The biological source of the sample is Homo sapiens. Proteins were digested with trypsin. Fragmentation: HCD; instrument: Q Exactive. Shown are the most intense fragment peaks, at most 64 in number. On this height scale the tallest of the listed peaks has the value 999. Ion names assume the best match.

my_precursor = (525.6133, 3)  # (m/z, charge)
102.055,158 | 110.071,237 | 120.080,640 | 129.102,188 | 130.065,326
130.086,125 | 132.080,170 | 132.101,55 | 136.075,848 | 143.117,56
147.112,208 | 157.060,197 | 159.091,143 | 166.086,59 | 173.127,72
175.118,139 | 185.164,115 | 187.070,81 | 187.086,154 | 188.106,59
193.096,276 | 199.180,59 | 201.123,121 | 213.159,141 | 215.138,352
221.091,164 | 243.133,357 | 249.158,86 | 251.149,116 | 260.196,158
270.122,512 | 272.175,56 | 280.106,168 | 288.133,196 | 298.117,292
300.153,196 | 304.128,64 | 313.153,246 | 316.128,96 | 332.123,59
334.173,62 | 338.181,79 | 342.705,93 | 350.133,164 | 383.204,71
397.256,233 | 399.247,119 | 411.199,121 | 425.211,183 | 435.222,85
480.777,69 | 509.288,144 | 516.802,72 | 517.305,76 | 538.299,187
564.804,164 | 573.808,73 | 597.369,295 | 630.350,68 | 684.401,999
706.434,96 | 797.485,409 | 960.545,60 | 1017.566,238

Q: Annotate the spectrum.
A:
m/z 147.112: y1 +K
m/z 260.196: y2 +L
m/z 397.256: y3 +H
m/z 597.369: y5 +SL
m/z 684.401: y6 +S
m/z 342.705: y6(2+)
m/z 797.485: y7 +L
m/z 399.247: y7(2+)
m/z 960.545: y8 +Y
m/z 480.777: y8(2+)
m/z 1017.566: y9 +G
m/z 509.288: y9(2+)
m/z 573.808: y10(2+) +E
m/z 630.350: y11(2+) +L
m/z 316.128: b2 +EW
m/z 129.102: y1-H2O
m/z 130.086: y1-NH3
m/z 564.804: y10-H2O(2+)
m/z 298.117: b2-H2O
m/z 411.199: b3-H2O
m/z 102.055: a1
m/z 288.133: a2
m/z 173.127: int LS-CO
m/z 187.070: int EG
m/z 193.096: int GY-CO
m/z 201.123: int LS
m/z 215.138: int LE-CO
m/z 221.091: int GY
m/z 243.133: int LE
m/z 251.149: int LH
m/z 300.153: int LEG
m/z 332.123: int EGY-H2O
m/z 334.173: int GYL
m/z 338.181: int SLH
m/z 350.133: int EGY
m/z 425.211: int SSLH
m/z 110.071: Imm-H
m/z 136.075: Imm-Y
m/z 159.091: Imm-W

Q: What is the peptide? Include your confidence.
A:
  EWLEGYLSSLHLK (prob. 99%)

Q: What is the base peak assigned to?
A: The peak at m/z 684.401 is the ion y6, which here means the last 6 residues (SSLHLK), charge 1+.

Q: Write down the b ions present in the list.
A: b2.